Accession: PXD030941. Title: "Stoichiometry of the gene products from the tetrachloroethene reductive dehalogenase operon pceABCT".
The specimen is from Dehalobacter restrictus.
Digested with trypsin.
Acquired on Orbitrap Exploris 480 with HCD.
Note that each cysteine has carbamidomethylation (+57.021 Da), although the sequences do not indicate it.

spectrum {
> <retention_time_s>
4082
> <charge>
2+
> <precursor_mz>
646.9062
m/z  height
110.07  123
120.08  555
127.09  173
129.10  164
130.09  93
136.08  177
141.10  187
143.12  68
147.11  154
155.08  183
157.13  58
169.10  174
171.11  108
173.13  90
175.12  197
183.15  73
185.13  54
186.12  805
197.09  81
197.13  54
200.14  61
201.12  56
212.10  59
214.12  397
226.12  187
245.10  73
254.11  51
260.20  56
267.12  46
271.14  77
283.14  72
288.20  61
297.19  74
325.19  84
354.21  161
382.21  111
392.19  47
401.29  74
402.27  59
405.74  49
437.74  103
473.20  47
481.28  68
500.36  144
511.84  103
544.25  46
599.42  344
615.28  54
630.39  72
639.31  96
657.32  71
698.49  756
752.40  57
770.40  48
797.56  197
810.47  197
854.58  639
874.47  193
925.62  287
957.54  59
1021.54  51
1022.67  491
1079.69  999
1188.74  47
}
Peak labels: 175.12 y1+ | 288.20 y2+ | 401.29 y3+ | 500.36 y4+ | 599.42 y5+ | 698.49 y6+ | 797.56 y7+ | 854.58 y8+ | 925.62 y9+ | 1022.67 y10+ | 511.84 y10++ | 1079.69 y11+ | 214.12 b2+ | 271.14 b3+ | 197.09 b2-NH3+ | 254.11 b3-NH3+ | 186.12 a2+ | 127.09 int. GP-CO | 141.10 int. PA-CO | 155.08 int. GP | 169.10 int. PA | 226.12 int. GPA | 283.14 int. GPAG | 325.19 int. VGPA
Peptide candidates:
1. NVGPAGVVVVIIR - 99%
Precursor mass error: +0.2 ppm
Protein match: Phosphoserine aminotransferase (serC, A0A857DEW4)
Protein positions: 196-208
Species: Dehalobacter restrictus
Residues whose order the peaks leave open: N1-V2
Probably co-isolated: LGEGTGAALM[Oxidation]FPM[Oxidation]VEAALK/3 at m/z 646.66, with 147.11 y1+ | 171.11 b2+ | 260.20 y2+ | 402.27 y4+ | 630.39 y6+ | 657.32 b8+ | 770.40 b9+ | 874.47 y8+ | 1021.54 y9+